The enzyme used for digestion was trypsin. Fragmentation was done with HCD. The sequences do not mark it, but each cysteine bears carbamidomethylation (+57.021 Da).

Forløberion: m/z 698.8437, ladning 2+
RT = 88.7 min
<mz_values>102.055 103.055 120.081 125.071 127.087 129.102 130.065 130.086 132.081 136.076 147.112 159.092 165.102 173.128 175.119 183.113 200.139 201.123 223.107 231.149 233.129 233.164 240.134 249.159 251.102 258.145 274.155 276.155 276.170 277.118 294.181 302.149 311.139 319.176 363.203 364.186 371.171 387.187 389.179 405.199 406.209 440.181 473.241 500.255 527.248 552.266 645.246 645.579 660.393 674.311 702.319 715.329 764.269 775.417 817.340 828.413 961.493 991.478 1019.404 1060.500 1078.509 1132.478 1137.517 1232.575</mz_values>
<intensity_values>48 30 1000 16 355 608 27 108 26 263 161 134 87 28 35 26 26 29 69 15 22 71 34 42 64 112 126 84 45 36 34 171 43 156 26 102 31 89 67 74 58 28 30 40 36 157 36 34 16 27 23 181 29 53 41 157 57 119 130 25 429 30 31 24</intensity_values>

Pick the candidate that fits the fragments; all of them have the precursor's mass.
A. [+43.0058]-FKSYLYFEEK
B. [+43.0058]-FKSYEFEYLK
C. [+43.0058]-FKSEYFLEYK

Answer A: [+43.0058]-FKSYLYFEEK.

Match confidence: 99%
Peak labels: immonium F (120.08) | y1-H2O (129.10) | y8 (1078.51) | immonium Y (136.08) | y5 (715.33) | b2-NH3 (302.15) | y1 (147.11) | y6 (828.41) | y4 (552.27) | b2 (319.18) | y7 (991.48) | y2-H2O (258.15) | y1-NH3 (130.09) | SYL internal (364.19) | y3-H2O (387.19) | y2 (276.16) | y3 (405.20) | SY-CO internal (223.11) | b3-NH3 (389.18) | SY internal (251.10) | b3 (406.21) | immonium E (102.06) | YF internal (311.14) | FE internal (277.12) | SYLY internal (527.25) | YFE internal (440.18) | y8-H2O (1060.50)